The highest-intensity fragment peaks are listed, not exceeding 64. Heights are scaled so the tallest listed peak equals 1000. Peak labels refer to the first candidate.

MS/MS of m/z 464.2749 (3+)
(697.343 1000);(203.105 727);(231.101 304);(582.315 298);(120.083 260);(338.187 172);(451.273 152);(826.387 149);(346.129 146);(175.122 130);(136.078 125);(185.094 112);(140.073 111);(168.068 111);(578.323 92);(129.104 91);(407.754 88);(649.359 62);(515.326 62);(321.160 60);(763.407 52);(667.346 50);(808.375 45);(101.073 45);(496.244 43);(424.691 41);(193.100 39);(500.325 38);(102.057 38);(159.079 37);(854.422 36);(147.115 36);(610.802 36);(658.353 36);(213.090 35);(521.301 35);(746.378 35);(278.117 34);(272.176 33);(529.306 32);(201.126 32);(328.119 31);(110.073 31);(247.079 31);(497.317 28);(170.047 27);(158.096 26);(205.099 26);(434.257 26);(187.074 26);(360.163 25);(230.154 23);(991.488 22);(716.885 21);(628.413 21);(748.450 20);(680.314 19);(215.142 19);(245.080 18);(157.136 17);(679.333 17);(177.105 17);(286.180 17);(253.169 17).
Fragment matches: y1 +K 147.115 | y5 521.301 | y6 +G 578.323 | y7 +A 649.359 | y8 +N 763.407 | b2 +TK 230.154 | b5 +TIA 515.326 | b6 +I 628.413 | y1-H2O 129.104 | y8-NH3 746.378 | b5-H2O 497.317
Possible identities:
1. TKTIAINAGSSSLK, high, 90%
Modifications: none | Elemental formula: C59H107N17O21 | Error: +14.5 ppm | Share of listed intensity explained: 10% | Bond coverage: 7 of 13 | Neutral mass: 1389.803 Da | Order not fixed by the main ion series: T1-K2, T3-A5, S10-L13
Probably co-isolated: TEDMIYR/2 at m/z 464.22, with y1 175.122 | b2 231.101 | y2 338.187 | b3 346.129 | y3 451.273 | y4 582.315 | y5 697.343 | y6 826.387

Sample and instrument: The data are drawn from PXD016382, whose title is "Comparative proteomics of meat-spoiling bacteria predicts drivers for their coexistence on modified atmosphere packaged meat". Conditions of this sample: material: bacterial cells; medium: meat simulation medium; time: exponential growth phase. Digestion: trypsin. Instrument and fragmentation method: Q Exactive HF-X, HCD.